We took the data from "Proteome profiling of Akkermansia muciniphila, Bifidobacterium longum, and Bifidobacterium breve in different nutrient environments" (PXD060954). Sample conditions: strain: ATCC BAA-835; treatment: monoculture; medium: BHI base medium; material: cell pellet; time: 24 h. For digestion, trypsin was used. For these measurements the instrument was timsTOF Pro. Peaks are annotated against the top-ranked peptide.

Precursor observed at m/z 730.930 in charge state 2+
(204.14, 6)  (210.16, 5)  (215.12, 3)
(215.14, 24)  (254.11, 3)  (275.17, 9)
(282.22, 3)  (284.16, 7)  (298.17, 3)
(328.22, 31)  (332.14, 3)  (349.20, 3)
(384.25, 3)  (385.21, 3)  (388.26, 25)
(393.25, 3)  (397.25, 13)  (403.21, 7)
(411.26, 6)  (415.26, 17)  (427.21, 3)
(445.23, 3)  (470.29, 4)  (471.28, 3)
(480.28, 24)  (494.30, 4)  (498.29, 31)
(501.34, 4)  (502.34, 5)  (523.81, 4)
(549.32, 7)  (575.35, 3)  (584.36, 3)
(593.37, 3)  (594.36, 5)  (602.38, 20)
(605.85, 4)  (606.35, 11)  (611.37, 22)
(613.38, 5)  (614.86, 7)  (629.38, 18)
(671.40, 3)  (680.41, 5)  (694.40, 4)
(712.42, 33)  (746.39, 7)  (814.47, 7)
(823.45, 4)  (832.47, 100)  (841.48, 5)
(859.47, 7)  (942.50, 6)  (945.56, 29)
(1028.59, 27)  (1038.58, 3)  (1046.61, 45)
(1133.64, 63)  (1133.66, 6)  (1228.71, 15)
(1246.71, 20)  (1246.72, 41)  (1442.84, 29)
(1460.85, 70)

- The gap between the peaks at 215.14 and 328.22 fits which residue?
  The spacing comes out at 113.08. That corresponds to leucine or isoleucine (L/I), residue mass 113.08.

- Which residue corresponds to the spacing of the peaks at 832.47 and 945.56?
  The observed gap, 113.09, agrees with the residue mass of leucine or isoleucine (L/I), 113.08.

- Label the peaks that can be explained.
    832.47 y8
  1460.85 parent
  1133.64 y11
  1046.61 y10
  1246.72 y12
  712.42 b7-H2O
  498.29 b5-H2O
  328.22 b3
  945.56 y9
  1028.59 y10-H2O
  388.26 y4
  215.14 b2
  611.37 b6-H2O
  602.38 y6
  629.38 b6
  415.26 b4
  1228.71 y12-H2O
  397.25 b4-H2O
  275.17 y3
  859.47 b8
  614.86 y12-H2O++
  814.47 y8-H2O
  680.41 y13++
  501.34 y5
  523.81 y10++
  671.40 y13-H2O++
  445.23 internal TLTE
  332.14 internal TET

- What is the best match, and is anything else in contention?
  TILSTLTETIIAGK (99%)

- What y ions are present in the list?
  y3, y4, y5, y6, y8, y9, y10, y11, y12 and y13.

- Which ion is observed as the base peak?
  m/z 832.47 is assigned as y8, that is, the last 8 residues (TETIIAGK), charge 1+.